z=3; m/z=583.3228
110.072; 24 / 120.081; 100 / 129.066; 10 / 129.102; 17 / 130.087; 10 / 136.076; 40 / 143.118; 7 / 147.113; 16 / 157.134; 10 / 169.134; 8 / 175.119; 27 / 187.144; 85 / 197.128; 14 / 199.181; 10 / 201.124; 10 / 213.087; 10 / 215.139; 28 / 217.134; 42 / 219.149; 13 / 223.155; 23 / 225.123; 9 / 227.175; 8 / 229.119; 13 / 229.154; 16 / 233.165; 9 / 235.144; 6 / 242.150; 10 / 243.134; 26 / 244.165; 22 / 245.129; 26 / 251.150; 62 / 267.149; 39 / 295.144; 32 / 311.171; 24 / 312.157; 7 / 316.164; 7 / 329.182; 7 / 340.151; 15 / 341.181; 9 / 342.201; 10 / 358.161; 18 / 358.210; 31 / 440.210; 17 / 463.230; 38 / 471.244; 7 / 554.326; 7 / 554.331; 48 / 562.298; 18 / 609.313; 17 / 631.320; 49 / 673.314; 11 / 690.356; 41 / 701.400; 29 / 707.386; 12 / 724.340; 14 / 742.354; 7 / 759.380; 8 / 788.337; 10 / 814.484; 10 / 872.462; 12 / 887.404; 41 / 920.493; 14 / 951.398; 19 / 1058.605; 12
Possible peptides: {"HLPDVQPFLFPVNPK": "very strong"}
Elemental formula: C85H126N20O20; Precursor mass error: +0.5 ppm; Cleavages seen: 10 of 14; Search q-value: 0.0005
Fragment ions: y1 (147.113) | y2 (244.165) | y3 (358.210) | y5 (554.331) | y6 (701.400) | y7 (814.484) | y9 (1058.605) | b2 (251.150) | b4 (463.230) | b5 (562.298) | b6 (690.356) | y1-18 (129.102) | y1-17 (130.087) | y3-17 (341.181) | a2 (223.155) | PVN internal (311.171) | PDV internal (312.157) | H immonium (110.072) | F immonium (120.081)

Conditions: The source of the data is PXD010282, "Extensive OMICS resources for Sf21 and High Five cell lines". Species listed for the study: Spodoptera frugiperda and Trichoplusia ni. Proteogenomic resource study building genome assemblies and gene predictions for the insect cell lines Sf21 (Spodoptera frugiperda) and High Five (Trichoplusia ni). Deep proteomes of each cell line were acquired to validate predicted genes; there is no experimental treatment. Experimental condition: strain: Sf21; material: cells; extract: tryptic peptides, high pH reversed-phase prefractionated; method: MaxQuant Andromeda peak list, HCD FTMS. Peptides were generated by digestion with trypsin. Processing: isotope clusters collapsed and converted to charge 1; other peaks left as measured.